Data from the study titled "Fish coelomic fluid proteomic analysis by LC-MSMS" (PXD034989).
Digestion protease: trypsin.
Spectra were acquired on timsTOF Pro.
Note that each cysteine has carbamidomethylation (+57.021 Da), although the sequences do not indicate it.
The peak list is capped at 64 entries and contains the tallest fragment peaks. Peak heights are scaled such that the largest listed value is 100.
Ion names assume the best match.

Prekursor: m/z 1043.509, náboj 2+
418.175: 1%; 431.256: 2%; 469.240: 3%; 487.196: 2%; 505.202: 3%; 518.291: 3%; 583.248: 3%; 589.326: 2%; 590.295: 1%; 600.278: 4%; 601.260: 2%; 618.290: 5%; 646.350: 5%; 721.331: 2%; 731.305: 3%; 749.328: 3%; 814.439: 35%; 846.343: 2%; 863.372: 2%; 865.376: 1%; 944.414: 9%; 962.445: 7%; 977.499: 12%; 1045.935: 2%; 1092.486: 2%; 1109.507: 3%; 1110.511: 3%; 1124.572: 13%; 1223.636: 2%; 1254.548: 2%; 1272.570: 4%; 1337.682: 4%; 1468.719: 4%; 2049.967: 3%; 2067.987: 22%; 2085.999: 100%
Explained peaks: {"418.175": "b4", "431.256": "y4", "487.196": "b5-H2O", "505.202": "b5", "518.291": "y5", "589.326": "y6", "590.295": "a6", "600.278": "b6-H2O", "601.260": "b6-NH3", "618.290": "b6", "646.350": "y7", "721.331": "a7", "749.328": "b7", "814.439": "y9", "846.343": "b8-NH3", "863.372": "b8", "962.445": "b9", "977.499": "y10", "1092.486": "b10-NH3", "1109.507": "b10", "1110.511": "b10 M+1", "1124.572": "y11", "1223.636": "y12", "1272.570": "b11", "1337.682": "y13", "1468.719": "y14", "2085.999": "precursor"}
Peptide candidates: {"QSAMSIMNVFYPAGASGLNK": "confident, 99%"}
Mods: none
Theoretical neutral mass: 2085.0023 Da
Explained intensity: 83%
Bonds covered: 12 of 19
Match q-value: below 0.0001
Source protein: Carboxylic ester hydrolase (ces3, A0A673Z413)
Location: 375-394
Residues the ladder does not order: Q1-M4, P12-A13, G17-K20